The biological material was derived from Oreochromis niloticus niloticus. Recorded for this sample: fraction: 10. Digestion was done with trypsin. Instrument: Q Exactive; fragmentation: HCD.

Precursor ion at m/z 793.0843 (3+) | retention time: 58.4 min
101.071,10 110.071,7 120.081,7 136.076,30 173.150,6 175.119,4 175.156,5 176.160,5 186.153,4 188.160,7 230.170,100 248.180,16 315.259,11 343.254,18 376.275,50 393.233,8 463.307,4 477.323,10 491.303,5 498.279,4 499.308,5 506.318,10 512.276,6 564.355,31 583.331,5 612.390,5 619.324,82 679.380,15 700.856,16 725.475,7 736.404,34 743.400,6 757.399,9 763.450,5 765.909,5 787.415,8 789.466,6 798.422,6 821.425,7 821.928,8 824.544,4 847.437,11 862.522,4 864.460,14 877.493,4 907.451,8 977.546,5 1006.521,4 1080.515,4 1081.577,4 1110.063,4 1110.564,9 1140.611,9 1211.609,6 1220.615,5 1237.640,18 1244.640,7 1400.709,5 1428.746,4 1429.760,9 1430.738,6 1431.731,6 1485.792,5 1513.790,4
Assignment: [+229.1629]-YFRPTEVDYLQGDSTK[+229.1629]
Confidence in the match: very high
PTMs: a TMT 6/10/11-plex tag on the N-terminus and a TMT 6/10/11-plex tag on K16; Calculated mass: 2376.2367 Da; Precursor error: -2.4 ppm; Organism: Oreochromis niloticus; Measured neutral mass: 2376.231 Da
Annotated peaks: 101.07 [imm(Q)], 120.08 [imm(F)], 136.08 [imm(Y)], 230.17 [whole tag], 376.28 [y1], 393.23 [b1], 477.32 [y2], 512.28 [b6^2], 564.36 [y3], 619.32 [b8^2], 679.38 [y4], 700.86 [b9^2], 736.40 [y5], 757.40 [b10^2], 787.42 [precursor-NH3^3], 821.43 [b11^2], 821.93 [b11^2 13C], 847.44 [y6-NH3], 864.46 [y6], 907.45 [b13^2], 977.55 [y7], 1006.52 [b6-NH3], 1140.61 [y8], 1220.62 [b8-NH3], 1237.64 [b8], 1400.71 [b9], 1485.79 [a10], 1513.79 [b10]